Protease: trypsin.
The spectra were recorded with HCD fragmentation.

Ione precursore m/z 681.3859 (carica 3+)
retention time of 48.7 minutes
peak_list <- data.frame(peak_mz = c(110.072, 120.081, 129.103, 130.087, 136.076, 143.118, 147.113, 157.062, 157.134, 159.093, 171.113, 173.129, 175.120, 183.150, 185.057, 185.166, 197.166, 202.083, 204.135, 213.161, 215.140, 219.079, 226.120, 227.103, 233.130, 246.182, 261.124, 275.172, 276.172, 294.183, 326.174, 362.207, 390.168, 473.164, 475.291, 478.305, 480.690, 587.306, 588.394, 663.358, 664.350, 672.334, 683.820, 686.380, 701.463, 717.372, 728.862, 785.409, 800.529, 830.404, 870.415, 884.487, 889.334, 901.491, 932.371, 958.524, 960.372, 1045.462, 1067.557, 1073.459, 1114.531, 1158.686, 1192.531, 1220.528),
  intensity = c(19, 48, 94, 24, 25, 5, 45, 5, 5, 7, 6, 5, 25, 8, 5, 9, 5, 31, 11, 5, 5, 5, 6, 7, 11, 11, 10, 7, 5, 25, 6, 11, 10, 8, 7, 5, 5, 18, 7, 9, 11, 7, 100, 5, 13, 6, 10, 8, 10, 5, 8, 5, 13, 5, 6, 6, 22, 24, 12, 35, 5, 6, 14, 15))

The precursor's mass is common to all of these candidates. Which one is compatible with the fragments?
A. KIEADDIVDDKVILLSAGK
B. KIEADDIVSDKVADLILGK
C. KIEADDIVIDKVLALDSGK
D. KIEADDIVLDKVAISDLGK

Select A (KIEADDIVDDKVILLSAGK). The number of matched b and y ions is 11 for A, 5 for B, 5 for C and 5 for D.

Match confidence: almost certain, 99%
Identified fragments:
mz,ion
129.103,y1-H2O+
130.087,y1-NH3+
147.113,y1+
204.135,y2+
275.172,y3+
362.207,y4+
475.291,y5+
672.334,b6+
701.463,y7+
785.409,b7+
800.529,y8+
884.487,b8+
1114.531,b10+
1158.686,y11+